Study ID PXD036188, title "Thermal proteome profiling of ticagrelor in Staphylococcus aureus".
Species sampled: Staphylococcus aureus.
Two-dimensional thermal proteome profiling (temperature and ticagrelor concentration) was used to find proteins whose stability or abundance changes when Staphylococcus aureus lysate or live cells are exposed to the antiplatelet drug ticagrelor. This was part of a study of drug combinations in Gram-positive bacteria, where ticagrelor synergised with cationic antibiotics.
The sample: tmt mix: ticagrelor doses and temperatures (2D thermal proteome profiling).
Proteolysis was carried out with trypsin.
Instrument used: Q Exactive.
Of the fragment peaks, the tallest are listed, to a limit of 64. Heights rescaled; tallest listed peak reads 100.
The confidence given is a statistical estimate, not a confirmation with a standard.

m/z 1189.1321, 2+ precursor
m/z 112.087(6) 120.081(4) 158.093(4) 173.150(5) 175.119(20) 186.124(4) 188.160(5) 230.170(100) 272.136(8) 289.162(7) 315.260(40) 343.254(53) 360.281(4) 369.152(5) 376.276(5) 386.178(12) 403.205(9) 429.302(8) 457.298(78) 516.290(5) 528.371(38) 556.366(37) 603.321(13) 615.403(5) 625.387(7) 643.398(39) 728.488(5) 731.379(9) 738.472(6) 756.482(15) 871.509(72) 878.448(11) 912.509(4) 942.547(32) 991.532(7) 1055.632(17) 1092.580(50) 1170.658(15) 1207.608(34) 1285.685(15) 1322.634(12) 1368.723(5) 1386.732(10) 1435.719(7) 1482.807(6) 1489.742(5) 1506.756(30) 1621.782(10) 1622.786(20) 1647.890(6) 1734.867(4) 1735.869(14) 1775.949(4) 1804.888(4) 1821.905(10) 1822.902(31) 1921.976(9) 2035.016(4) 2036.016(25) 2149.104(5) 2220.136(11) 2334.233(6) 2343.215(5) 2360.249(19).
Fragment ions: 175.119 y1 +R | 289.162 y2 +N | 403.205 y3 +N | 516.290 y4 +I | 603.321 y5 +S | 731.379 y6 +Q | 878.448 y7 +F | 991.532 y8 +L | 1092.580 y9 +T | 1207.608 y10 +D | 1322.634 y11 +D | 1435.719 y12 +I | 1506.756 y13 +A | 1621.782 y14 +D | 1734.867 y15 +L | 1821.905 y16 +S | 2035.016 y18 +NV | 343.254 b1 +[+229.1629]-I | 457.298 b2 +N | 556.366 b3 +V | 643.398 b4 +S | 756.482 b5 +L | 871.509 b6 +D | 942.547 b7 +A | 1055.632 b8 +I | 1170.658 b9 +D | 1285.685 b10 +D | 1386.732 b11 +T | 158.093 y1-NH3 | 272.136 y2-NH3 | 386.178 y3-NH3 | 1489.742 y13-NH3 | 1804.888 y16-NH3 | 625.387 b4-H2O | 738.472 b5-H2O | 1368.723 b11-H2O | 315.260 a1 | 429.302 a2 | 528.371 a3 | 615.403 a4 | 728.488 a5 | 112.087 imm. R-NH3 | 120.081 imm. F | 230.170 whole tag
Peptide call: [+229.1629]-INVSLDAIDDTLFQSINNR
P(correct): 99%
Could also be: nothing close
Formula: C100[13C]4H170N27[15N]O35 | Calculated monoisotopic mass: 2376.2488 Da | Error: +0.4 ppm | Intensity explained: 82% | Bonds covered: 18 of 18 | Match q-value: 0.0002 | Source protein: GTP 3',8-cyclase (moaA, Q931G4) | Position in protein: 123-141 | Taxon: Staphylococcus aureus | Observed mass: 2376.250 Da